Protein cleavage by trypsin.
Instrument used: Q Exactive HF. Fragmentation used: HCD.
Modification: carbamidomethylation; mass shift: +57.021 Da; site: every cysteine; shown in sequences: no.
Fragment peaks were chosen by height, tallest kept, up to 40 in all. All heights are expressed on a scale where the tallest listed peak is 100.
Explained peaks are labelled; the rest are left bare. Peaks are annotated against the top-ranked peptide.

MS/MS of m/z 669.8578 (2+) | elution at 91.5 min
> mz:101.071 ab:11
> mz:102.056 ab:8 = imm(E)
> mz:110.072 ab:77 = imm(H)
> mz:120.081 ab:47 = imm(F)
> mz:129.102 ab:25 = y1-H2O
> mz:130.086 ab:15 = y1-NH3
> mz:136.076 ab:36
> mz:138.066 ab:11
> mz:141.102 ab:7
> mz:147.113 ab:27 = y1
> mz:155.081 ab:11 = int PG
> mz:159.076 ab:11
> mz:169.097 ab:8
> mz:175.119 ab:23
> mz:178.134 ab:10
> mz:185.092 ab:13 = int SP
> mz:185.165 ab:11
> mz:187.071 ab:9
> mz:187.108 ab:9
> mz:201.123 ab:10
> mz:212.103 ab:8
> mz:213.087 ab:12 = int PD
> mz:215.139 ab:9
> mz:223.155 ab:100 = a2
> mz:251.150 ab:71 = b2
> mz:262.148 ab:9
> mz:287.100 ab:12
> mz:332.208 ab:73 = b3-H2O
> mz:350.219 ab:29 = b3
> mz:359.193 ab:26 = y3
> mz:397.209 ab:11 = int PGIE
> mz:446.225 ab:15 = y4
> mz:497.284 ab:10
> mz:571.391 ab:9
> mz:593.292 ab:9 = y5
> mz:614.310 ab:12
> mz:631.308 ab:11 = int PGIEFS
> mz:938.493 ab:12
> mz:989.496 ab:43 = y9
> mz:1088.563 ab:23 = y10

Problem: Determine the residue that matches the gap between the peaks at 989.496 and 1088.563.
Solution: The match is valine (V): gap 99.067, residue mass 99.068.

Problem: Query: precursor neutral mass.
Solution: The m/z less the proton mass (1.00728), all multiplied by 2, is 1337.701 Da.

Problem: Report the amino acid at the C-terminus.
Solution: The residue is lysine (K).

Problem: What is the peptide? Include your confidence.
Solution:
1) HIVPGIEFSPDK, probability 99%